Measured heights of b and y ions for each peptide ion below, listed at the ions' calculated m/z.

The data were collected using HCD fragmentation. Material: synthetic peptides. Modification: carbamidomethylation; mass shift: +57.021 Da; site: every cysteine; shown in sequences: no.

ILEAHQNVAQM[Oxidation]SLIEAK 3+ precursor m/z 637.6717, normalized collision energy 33
	147.1128 / 487 y(1)
	218.1499 / 764 y(2)
	227.1754 / 828 b(2)
	346.6899 / 38 b(6)++
	347.1925 / 589 y(3)
	356.2180 / 88 b(3)
	403.7114 / 444 b(7)++
	404.2177 / 216 y(7)++
	453.2456 / 291 b(8)++
	460.2766 / 556 y(4)
	468.2469 / 92 y(8)++
	488.7642 / 37 b(9)++
	552.7935 / 66 b(10)++
	553.2997 / 63 y(10)++
	564.3140 / 167 b(5)
	573.3607 / 259 y(5)
	610.3212 / 37 y(11)++
	626.3112 / 102 b(11)++
	660.3926 / 723 y(6)
	669.8271 / 47 b(12)++
	674.3505 / 49 y(12)++
	692.3726 / 200 b(6)
	726.3692 / 82 b(13)++
	742.8799 / 181 y(13)++
	778.3985 / 212 y(14)++
	806.4155 / 900 b(7)
	807.4280 / 999 y(7)
	842.9198 / 238 y(15)++
	899.4618 / 241 y(16)++
	905.4839 / 515 b(8)
	935.4866 / 417 y(8)
	976.5211 / 467 b(9)
	1006.5237 / 395 y(9)
	1104.5796 / 103 b(10)
	1105.5922 / 106 y(10)
	1219.6351 / 89 y(11)
	1338.6471 / 54 b(12)
	1347.6937 / 45 y(12)

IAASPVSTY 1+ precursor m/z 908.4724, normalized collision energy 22
	182.0812 / 4 y(1)
	185.1284 / 6 b(2)
	256.1656 / 13 b(3)
	283.1288 / 3 y(2)
	343.1976 / 70 b(4)
	370.1609 / 26 y(3)
	440.2504 / 52 b(5)
	469.2293 / 4 y(4)
	539.3188 / 359 b(6)
	566.2820 / 999 y(5)
	626.3508 / 151 b(7)
	653.3141 / 242 y(6)
	724.3512 / 97 y(7)
	727.3985 / 223 b(8)
	795.3883 / 21 y(8)

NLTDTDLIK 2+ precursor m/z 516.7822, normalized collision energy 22
	147.1128 / 36 y(1)
	228.1343 / 409 b(2)
	260.1969 / 17 y(2)
	329.1819 / 38 b(3)
	373.2809 / 14 y(3)
	403.2187 / 13 y(7)++
	444.2089 / 6 b(4)
	459.7608 / 58 y(8)++
	488.3079 / 9 y(4)
	545.2566 / 2 b(5)
	589.3555 / 38 y(5)
	704.3825 / 162 y(6)
	773.3676 / 6 b(7)
	805.4302 / 999 y(7)
	886.4517 / 6 b(8)
	918.5142 / 18 y(8)

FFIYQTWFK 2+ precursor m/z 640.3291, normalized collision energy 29
	147.1128 / 418 y(1)
	295.1441 / 849 b(2)
	408.2282 / 184 b(3)
	581.3082 / 219 y(4)
	709.3668 / 389 y(5)
	872.4301 / 999 y(6)
	985.5142 / 816 y(7)

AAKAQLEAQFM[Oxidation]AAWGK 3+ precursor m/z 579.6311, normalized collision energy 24
	143.0815 / 75 b(2)
	147.1128 / 71 y(1)
	204.1343 / 398 y(2)
	271.1765 / 70 b(3)
	292.1818 / 68 b(6)++
	340.1653 / 67 y(6)++
	342.2136 / 62 b(4)
	356.7030 / 262 b(7)++
	390.2136 / 327 y(3)
	392.2216 / 237 b(8)++
	413.6995 / 478 y(7)++
	456.2509 / 222 b(9)++
	461.2507 / 213 y(4)
	470.2722 / 318 b(5)
	477.7287 / 146 y(8)++
	513.2473 / 188 y(9)++
	529.7851 / 126 b(10)++
	532.2878 / 611 y(5)
	577.7686 / 52 y(10)++
	583.3562 / 373 b(6)
	603.3028 / 95 b(11)++
	634.3106 / 33 y(11)++
	638.8214 / 86 b(12)++
	674.3399 / 85 b(13)++
	679.3232 / 715 y(6)
	712.3988 / 613 b(7)
	733.8585 / 58 y(13)++
	767.3796 / 61 b(14)++
	783.4359 / 336 b(8)
	795.8903 / 34 b(15)++
	797.9059 / 30 y(14)++
	826.3916 / 999 y(7)
	911.4945 / 355 b(9)
	954.4502 / 317 y(8)
	1025.4873 / 275 y(9)
	1058.5629 / 63 b(10)
	1154.5299 / 22 y(10)

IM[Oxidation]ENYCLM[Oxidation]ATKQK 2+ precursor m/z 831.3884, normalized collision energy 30
	147.1128 / 153 y(1)
	261.1267 / 839 b(2)
	275.1714 / 276 y(2)
	390.1693 / 329 b(3)
	403.2664 / 282 y(3)
	504.2122 / 201 b(4)
	575.3511 / 508 y(5)
	701.3287 / 524 y(11)++
	722.3865 / 327 y(6)
	774.8464 / 535 y(12)++
	995.5012 / 662 y(8)
	1158.5646 / 254 y(9)
	1401.6501 / 999 y(11)

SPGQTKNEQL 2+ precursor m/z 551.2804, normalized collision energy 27
	132.1019 / 218 y(1)
	185.0921 / 445 b(2)
	242.1135 / 162 b(3)
	260.1605 / 189 y(2)
	370.1721 / 409 b(4)
	421.7038 / 299 b(8)++
	430.7273 / 249 y(7)++
	471.2198 / 142 b(5)
	485.7331 / 913 b(9)++
	503.2460 / 43 y(4)
	507.7644 / 999 y(9)++
	599.3148 / 100 b(6)
	631.3409 / 197 y(5)
	713.3577 / 130 b(7)
	732.3887 / 618 y(6)
	842.4003 / 558 b(8)
	860.4472 / 182 y(7)
	917.4687 / 820 y(8)
	970.4589 / 275 b(9)

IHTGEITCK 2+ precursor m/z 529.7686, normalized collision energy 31
	147.1128 / 59 y(1)
	251.1503 / 769 b(2)
	307.1435 / 173 y(2)
	352.1979 / 96 b(3)
	408.1911 / 146 y(3)
	473.2266 / 762 y(8)++
	521.2752 / 377 y(4)
	538.2620 / 41 b(5)
	650.3178 / 20 y(5)
	651.3461 / 25 b(6)
	707.3392 / 260 y(6)
	752.3937 / 15 b(7)
	808.3869 / 999 y(7)
	912.4244 / 15 b(8)
	945.4459 / 38 y(8)

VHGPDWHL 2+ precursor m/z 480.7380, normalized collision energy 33
	132.1019 / 249 y(1)
	237.1346 / 999 b(2)
	269.1608 / 833 y(2)
	294.1561 / 189 b(3)
	431.2037 / 664 y(7)++
	455.2401 / 261 y(3)
	506.2358 / 85 b(5)
	667.3198 / 129 y(5)
	692.3151 / 84 b(6)
	724.3413 / 680 y(6)

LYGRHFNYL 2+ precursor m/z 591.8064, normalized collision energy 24
	132.1019 / 21 y(1)
	277.1547 / 79 b(2)
	295.1652 / 209 y(2)
	334.1761 / 7 b(3)
	387.7059 / 39 b(6)++
	409.2082 / 52 y(3)
	444.7274 / 751 b(7)++
	453.7327 / 69 y(7)++
	490.2773 / 56 b(4)
	526.2590 / 999 b(8)++
	535.2643 / 376 y(8)++
	556.2766 / 20 y(4)
	627.3362 / 129 b(5)
	693.3355 / 35 y(5)
	774.4045 / 199 b(6)
	849.4366 / 18 y(6)
	888.4475 / 258 b(7)
	906.4581 / 389 y(7)
	1069.5214 / 100 y(8)

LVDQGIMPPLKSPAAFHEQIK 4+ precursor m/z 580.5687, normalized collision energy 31
	147.1128 / 69 y(1)
	213.1598 / 325 b(2)
	260.1969 / 17 y(2)
	327.6821 / 44 y(5)++
	328.1867 / 106 b(3)
	388.2554 / 24 y(3)
	401.2163 / 41 y(6)++
	436.7349 / 40 y(7)++
	456.2453 / 19 b(4)
	489.2769 / 33 y(13)+++
	513.2667 / 41 b(5)
	520.7798 / 53 y(9)++
	521.6278 / 360 y(14)+++
	564.2958 / 69 y(10)++
	565.3080 / 142 y(15)+++
	622.0098 / 161 y(17)+++
	626.3508 / 26 b(6)
	628.3433 / 36 y(11)++
	654.3569 / 92 y(5)
	664.6960 / 36 y(18)+++
	703.0383 / 127 y(19)+++
	733.4117 / 183 y(13)++
	736.0612 / 22 y(20)+++
	781.9381 / 999 y(14)++
	801.4254 / 40 y(6)
	847.4584 / 264 y(15)++
	872.4625 / 38 y(7)
	904.0004 / 33 y(16)++
	932.5111 / 235 y(17)++
	943.4996 / 25 y(8)
	1040.5524 / 71 y(9)
	1127.5844 / 53 y(10)
	1255.6793 / 14 y(11)
	1465.8162 / 19 y(13)

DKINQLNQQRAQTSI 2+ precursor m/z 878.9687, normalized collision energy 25
	219.1339 / 60 y(2)
	244.1292 / 264 b(2)
	320.1816 / 54 y(3)
	357.2133 / 354 b(3)
	448.2402 / 96 y(4)
	471.2562 / 95 b(4)
	519.2773 / 74 y(5)
	599.3148 / 125 b(5)
	619.8336 / 129 b(10)++
	655.3522 / 76 b(11)++
	675.3784 / 362 y(6)
	712.3988 / 247 b(6)
	719.3815 / 931 b(12)++
	769.9053 / 999 b(13)++
	803.4370 / 245 y(7)
	813.4213 / 729 b(14)++
	821.4552 / 598 y(14)++
	826.4418 / 78 b(7)
	931.4955 / 230 y(8)
	954.5003 / 86 b(8)
	1045.5385 / 534 y(9)
	1082.5588 / 100 b(9)
	1158.6226 / 386 y(10)
	1238.6600 / 153 b(10)
	1286.6812 / 223 y(11)
	1309.6971 / 70 b(11)
	1400.7241 / 478 y(12)
	1513.8081 / 137 y(13)

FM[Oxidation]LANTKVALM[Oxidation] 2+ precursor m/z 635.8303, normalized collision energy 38
	166.0532 / 810 y(1)
	279.1373 / 315 y(2)
	295.1111 / 999 b(2)
	350.1744 / 78 y(3)
	408.1952 / 259 b(3)
	449.2428 / 59 y(4)
	461.2468 / 7 b(8)++
	479.2323 / 45 b(4)
	577.3378 / 103 y(5)
	593.2752 / 9 b(5)
	678.3855 / 78 y(6)
	694.3229 / 19 b(6)
	792.4284 / 82 y(7)
	863.4655 / 90 y(8)
	921.4863 / 15 b(8)
	976.5496 / 67 y(9)
	992.5234 / 21 b(9)

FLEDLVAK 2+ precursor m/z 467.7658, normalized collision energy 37
	147.1128 / 332 y(1)
	218.1499 / 999 y(2)
	261.1598 / 196 b(2)
	317.2183 / 438 y(3)
	390.2024 / 16 b(3)
	394.2316 / 7 y(7)++
	430.3024 / 334 y(4)
	505.2293 / 38 b(4)
	545.3293 / 268 y(5)
	618.3134 / 11 b(5)
	674.3719 / 780 y(6)
	787.4560 / 268 y(7)